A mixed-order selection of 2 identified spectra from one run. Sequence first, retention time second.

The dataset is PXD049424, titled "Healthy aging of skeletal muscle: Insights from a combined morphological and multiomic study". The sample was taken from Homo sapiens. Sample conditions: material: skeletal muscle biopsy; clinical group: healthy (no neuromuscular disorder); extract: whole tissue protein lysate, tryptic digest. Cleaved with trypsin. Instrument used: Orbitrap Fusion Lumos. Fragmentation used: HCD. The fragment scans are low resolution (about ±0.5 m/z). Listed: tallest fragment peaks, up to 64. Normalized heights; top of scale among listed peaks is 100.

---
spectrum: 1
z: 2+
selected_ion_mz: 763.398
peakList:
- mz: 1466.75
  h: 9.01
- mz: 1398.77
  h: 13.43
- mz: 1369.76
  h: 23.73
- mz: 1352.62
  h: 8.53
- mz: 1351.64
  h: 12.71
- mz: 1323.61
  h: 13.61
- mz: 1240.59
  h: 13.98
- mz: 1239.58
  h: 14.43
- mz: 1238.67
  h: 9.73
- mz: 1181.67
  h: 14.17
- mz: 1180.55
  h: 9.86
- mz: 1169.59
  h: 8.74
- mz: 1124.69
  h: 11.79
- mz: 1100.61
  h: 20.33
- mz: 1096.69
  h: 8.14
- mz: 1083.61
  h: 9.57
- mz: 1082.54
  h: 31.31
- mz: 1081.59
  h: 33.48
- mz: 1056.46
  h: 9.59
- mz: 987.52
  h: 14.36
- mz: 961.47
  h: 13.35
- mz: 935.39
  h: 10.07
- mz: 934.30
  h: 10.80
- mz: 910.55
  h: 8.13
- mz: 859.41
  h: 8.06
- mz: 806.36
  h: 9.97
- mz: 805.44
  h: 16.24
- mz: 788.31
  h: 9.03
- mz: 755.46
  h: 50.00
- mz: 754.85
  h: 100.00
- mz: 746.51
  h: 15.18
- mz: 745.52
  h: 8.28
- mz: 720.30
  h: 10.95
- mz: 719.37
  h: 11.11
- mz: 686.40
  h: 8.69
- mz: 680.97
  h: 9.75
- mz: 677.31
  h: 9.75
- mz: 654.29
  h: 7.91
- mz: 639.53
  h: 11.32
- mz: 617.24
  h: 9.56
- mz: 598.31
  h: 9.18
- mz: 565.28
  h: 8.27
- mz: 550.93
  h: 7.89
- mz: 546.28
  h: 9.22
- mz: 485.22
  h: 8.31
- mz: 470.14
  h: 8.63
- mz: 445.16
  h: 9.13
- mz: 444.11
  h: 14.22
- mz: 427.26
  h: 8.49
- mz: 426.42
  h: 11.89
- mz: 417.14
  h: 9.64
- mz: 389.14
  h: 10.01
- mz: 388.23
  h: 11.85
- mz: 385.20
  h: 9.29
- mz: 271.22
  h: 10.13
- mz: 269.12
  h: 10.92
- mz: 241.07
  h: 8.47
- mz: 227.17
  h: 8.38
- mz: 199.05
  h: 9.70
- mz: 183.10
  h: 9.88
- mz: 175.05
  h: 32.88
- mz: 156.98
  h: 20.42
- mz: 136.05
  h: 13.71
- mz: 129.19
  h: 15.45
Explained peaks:
175.05 → y1 +R
565.28 → y4 +YNI
1056.46 → y8
1169.59 → y9 +I
1240.59 → y10 +A
1369.76 → y11 +E
470.14 → b4
617.24 → b5 +F
417.14 → b7^2 +CI
961.47 → b8 +Q
1238.67 → b10 +YN
1351.64 → b11 +I
156.98 → y1-H2O
271.22 → y2-NH3
385.20 → y3-NH3
269.12 → b2-NH3
129.19 → a1
805.44 → a7
1323.61 → a11
754.85 → precursor-H2O^2
136.05 → imm(Y)
Interpretation: REAIFCIQYNIR
ID confidence: secure, 99%
Eluted at 51.5 min

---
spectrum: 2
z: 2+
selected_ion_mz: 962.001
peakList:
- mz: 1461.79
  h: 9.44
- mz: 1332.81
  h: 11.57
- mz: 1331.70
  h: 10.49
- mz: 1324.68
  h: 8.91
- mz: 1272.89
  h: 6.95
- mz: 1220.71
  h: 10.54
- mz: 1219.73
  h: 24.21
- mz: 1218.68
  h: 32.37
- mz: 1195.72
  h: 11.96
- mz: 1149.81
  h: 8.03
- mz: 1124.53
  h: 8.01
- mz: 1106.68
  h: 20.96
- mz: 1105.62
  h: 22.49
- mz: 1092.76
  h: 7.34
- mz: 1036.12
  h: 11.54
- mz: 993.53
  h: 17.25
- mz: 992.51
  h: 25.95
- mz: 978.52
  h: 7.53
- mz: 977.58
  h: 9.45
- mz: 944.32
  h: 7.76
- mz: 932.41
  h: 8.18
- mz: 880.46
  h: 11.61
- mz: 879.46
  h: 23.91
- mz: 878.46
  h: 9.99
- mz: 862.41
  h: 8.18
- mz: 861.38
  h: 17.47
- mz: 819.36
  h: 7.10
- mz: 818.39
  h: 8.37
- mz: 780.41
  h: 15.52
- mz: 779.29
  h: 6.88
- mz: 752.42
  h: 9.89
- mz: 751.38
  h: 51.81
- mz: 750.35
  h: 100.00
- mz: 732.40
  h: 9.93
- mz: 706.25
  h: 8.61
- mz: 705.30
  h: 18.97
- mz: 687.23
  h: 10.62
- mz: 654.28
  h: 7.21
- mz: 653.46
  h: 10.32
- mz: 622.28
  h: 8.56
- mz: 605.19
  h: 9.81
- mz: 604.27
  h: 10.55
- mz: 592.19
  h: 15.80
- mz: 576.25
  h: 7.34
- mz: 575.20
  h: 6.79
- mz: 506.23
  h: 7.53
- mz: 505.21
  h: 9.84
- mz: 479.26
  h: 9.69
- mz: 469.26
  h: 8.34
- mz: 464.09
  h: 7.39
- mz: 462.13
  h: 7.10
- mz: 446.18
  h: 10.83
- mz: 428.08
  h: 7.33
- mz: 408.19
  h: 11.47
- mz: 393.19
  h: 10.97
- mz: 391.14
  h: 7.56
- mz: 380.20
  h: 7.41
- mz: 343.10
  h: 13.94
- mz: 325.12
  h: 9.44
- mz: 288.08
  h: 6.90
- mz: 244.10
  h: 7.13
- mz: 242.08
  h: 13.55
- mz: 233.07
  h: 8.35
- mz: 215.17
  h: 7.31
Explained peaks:
653.46 → y5
750.35 → y6 +P
879.46 → y7 +E
992.51 → y8 +L
1105.62 → y9 +I
1218.68 → y10 +L
1331.70 → y11 +I
464.09 → b5
592.19 → b6 +Q
705.30 → b7 +I
818.39 → b8 +L
732.40 → y6-H2O
288.08 → b3-H2O
446.18 → b5-H2O
575.20 → b6-NH3
687.23 → b7-H2O
393.19 → b4 or y3
861.38 → y7-H2O or y15^2
706.25 → b7 iso1
751.38 → y6 iso1
880.46 → y7 iso1
993.53 → y8 iso1
1219.73 → y10 iso1
Interpretation: DSCSAQILILEPPYFVK
ID confidence: secure, 99%
Eluted at 92.9 min